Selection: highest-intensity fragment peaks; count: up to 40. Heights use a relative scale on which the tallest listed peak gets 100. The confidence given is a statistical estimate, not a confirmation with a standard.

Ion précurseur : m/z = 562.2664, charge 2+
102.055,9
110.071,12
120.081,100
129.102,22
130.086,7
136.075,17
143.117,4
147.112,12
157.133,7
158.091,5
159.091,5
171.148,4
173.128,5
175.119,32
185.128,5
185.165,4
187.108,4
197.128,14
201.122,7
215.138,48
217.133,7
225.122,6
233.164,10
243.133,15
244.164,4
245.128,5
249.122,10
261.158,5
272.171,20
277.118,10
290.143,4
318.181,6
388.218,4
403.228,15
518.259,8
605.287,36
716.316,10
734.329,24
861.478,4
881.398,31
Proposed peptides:
1. ELFESDLDR, probability 99%
Calculated mass: 1122.5193 Da
Matched intensity: 68%
Protein match: Dimethylglycine dehydrogenase, mitochondrial (Dmgdh, Q9DBT9)
Residues: 329-337
Organism: Mus musculus
Neutral mass: 1122.518 Da
Labelled peaks: 102.06 a1; 120.08 imm(F); 158.09 y1-NH3; 175.12 y1; 215.14 a2; 225.12 b2-H2O; 233.16 LF-CO internal; 243.13 b2; 249.12 FE-CO internal; 261.16 LF internal; 277.12 FE internal; 290.14 y2; 403.23 y3; 518.26 y4; 605.29 y5; 716.32 y6-H2O; 734.33 y6; 881.40 y7

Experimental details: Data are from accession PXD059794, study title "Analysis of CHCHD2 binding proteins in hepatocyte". The origin of the sample is Mus musculus. Recorded for this sample: material: primary hepatocytes; genotype: overexpression of human CHCHD2 (adenovirus); extract: co-immunoprecipitation eluate. The digestion used trypsin. The mass spectrometer used for acquisition was Q Exactive HF.